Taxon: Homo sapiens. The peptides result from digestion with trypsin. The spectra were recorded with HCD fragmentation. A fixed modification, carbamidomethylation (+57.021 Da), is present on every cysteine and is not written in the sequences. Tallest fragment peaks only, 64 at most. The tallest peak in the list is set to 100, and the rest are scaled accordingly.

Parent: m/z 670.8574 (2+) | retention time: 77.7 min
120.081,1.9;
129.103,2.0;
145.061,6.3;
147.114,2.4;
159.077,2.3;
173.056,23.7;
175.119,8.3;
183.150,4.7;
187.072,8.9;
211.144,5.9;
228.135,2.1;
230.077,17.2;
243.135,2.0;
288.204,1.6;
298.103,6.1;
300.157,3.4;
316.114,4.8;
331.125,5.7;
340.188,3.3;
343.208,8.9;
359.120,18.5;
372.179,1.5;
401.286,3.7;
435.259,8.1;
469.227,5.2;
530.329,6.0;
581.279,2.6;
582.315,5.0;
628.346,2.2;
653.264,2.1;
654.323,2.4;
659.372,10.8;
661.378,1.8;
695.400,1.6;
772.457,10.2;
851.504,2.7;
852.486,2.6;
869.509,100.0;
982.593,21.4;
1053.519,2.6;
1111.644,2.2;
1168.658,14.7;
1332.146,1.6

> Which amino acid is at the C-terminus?
Arginine, i.e. R.

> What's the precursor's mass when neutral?
1339.700 Da, i.e. (m/z − 1.00728) × 2.

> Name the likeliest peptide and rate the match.
(carb)-EGELPLEELLR, probability 99%

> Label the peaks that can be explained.
175.119 = y1 | 288.204 = y2 | 401.286 = y3 | 530.329 = y4 | 659.372 = y5 | 772.457 = y6 | 869.509 = y7 | 435.259 = y7++ | 982.593 = y8 | 1111.644 = y9 | 1168.658 = y10 | 173.056 = b1 | 230.077 = b2 | 359.120 = b3 | 1053.519 = b9 | 851.504 = y7-H2O | 852.486 = y7-NH3 | 145.061 = a1 | 331.125 = a3 | 159.077 = internal GE-CO | 183.150 = internal LP-CO | 187.072 = internal GE | 211.144 = internal LP | 243.135 = internal EL | 300.157 = internal GEL | 340.188 = internal ELP | 372.179 = internal LEE | 469.227 = internal PLEE | 582.315 = internal PLEEL | 695.400 = internal PLEELL

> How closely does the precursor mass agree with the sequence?
Compared with the calculated m/z (670.8564), the error amounts to +1.4 ppm.

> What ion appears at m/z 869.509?
You are looking at y7 at m/z 869.509, which corresponds to the last 7 residues (PLEELLR), charge 1+.

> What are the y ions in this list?
y1, y2, y3, y4, y5, y6, y7, y8, y9 and y10.

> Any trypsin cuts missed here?
It has none.